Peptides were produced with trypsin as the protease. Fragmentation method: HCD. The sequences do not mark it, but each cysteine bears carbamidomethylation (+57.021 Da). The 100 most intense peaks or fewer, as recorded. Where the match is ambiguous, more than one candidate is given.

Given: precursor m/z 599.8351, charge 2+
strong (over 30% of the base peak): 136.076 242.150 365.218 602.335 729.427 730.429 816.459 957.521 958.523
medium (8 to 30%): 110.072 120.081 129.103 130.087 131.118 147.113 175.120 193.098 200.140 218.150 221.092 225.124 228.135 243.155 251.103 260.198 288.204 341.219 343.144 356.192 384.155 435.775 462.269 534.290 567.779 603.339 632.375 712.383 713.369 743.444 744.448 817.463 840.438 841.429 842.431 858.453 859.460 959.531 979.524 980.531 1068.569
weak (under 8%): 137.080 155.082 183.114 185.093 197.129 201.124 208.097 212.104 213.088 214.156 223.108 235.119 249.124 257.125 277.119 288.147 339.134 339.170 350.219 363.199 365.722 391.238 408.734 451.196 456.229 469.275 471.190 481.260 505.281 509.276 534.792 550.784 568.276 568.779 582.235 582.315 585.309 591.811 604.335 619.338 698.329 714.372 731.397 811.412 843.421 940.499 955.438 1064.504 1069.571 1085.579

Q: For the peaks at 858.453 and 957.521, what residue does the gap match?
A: It works out to 99.068, which fits valine (V) (residue mass 99.068).

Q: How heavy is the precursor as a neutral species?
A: Neutral mass = 2 × (m/z − 1.00728) = 1197.656 Da.

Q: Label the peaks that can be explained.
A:
| m/z | ion |
|---|---|
| 147.113 | y1 +K |
| 260.198 | y2 +I |
| 391.238 | y3 +M |
| 505.281 | y4 +N |
| 602.335 | y5 +P |
| 858.453 | y7 +QQ |
| 957.521 | y8 +V |
| 1085.579 | y9 +Q |
| 242.150 | b2 +IQ |
| 341.219 | b3 +V |
| 469.275 | b4 +Q |
| 129.103 | y1-H2O |
| 130.087 | y1-NH3 |
| 585.309 | y5-NH3 |
| 713.369 | y6-NH3 |
| 841.429 | y7-NH3 |
| 940.499 | y8-NH3 |
| 225.124 | b2-NH3 |
| 214.156 | a2 |
| 343.144 | PNM internal |
| 356.192 | QVQ internal |
| 456.229 | PNMI internal |
| 243.155 | b2 isotope |
| 603.339 | y5 isotope |
| 714.372 | y6-NH3 isotope |
| 842.431 | y7-NH3 isotope |
| 859.460 | y7 isotope |
| 958.523 | y8 isotope |
| 959.531 | y8 2nd isotope |

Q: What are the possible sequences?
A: IQVQQPNMIK (prob. 0.99)

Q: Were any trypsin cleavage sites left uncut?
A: Missed cleavages: none.

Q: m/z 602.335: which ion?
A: For m/z 602.335, the assignment is y5: the last 5 residues (PNMIK), charge 1+.

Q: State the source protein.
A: Chimeric ERCC6-PGBD3 protein (ERCC6, P0DP91), residues 913 to 922; number of other genes with the same peptide: 1.